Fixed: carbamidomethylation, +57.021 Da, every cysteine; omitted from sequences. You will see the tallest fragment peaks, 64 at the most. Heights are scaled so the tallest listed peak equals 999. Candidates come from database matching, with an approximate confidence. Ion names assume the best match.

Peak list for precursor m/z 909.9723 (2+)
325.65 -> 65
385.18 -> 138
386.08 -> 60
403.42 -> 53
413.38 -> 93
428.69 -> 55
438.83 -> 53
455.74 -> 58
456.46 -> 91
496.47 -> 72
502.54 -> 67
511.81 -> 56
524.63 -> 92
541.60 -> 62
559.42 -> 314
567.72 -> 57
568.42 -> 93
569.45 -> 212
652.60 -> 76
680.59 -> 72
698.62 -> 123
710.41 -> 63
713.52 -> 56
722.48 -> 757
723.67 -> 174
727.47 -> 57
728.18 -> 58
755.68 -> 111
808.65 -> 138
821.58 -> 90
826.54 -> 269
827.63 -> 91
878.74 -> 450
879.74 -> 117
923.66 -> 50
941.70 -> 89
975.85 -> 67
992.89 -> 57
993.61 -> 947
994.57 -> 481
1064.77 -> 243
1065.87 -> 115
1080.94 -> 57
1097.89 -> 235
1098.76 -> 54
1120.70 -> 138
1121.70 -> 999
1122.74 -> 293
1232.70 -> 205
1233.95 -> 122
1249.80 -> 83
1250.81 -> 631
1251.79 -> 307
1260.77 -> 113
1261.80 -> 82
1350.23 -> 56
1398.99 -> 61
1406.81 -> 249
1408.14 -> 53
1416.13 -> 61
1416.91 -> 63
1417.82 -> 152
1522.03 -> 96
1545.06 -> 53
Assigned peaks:
m/z 403.42: y3 +QQK
m/z 502.54: y4 +V
m/z 559.42: y5 +G
m/z 722.48: y6 +Y
m/z 821.58: y7 +V
m/z 878.74: y8 +G
m/z 993.61: y9 +N(+0.98)
m/z 1064.77: y10 +A
m/z 1121.70: y11 +G
m/z 1250.81: y12 +E
m/z 1406.81: y14 +GV
m/z 1522.03: y15 +D
m/z 413.38: b4
m/z 569.45: b6 +GV
m/z 698.62: b7 +E
m/z 755.68: b8 +G
m/z 826.54: b9 +A
m/z 941.70: b10 +N(+0.98)
m/z 1260.77: b13 +GVY
m/z 1416.91: b15 +GV
m/z 1545.06: b16 +Q
m/z 1232.70: y12-H2O
m/z 680.59: b7-H2O
m/z 808.65: b9-H2O
m/z 923.66: b10-H2O
m/z 727.47: a8
m/z 723.67: y6 iso1
m/z 827.63: b9 iso1
m/z 879.74: y8 iso1
m/z 994.57: y9 iso1
m/z 1065.87: y10 iso1
m/z 1122.74: y11 iso1
m/z 1251.79: y12 iso1
m/z 1261.80: b13 iso1
ID: LALDGVEGAN(+0.98)GVYGVQQK
ID confidence: 0.90
Calculated monoisotopic mass: 1817.9159 Da | Mass error: +7.7 ppm | Intensity explained: 77% | Protein match: Lipoprotein (SLIV_13700, A0ABN4DSC4) | Neutral mass: 1817.930 Da | Order not fixed by the main ion series: L1-L3, G5-V6, Q17-K18

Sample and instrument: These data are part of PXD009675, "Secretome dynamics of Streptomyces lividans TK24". The biological source of the sample is Streptomyces lividans TK24. Culture supernatant filtered, proteins precipitated with TCA/acetone; in-solution digestion (MM, MMCAS) or in-gel digestion (NB, Ph); peptides analysed on Orbitrap Q Exactive / LTQ Orbitrap Velos. Sample conditions: strain: TK24; material: culture supernatant (secretome); medium: minimal medium; time: late-log exponential phase; method: in-solution digestion. Protein digestion was performed with trypsin. Ion dissociation was performed by CID. MS2 resolution: low (0.5 m/z tolerance).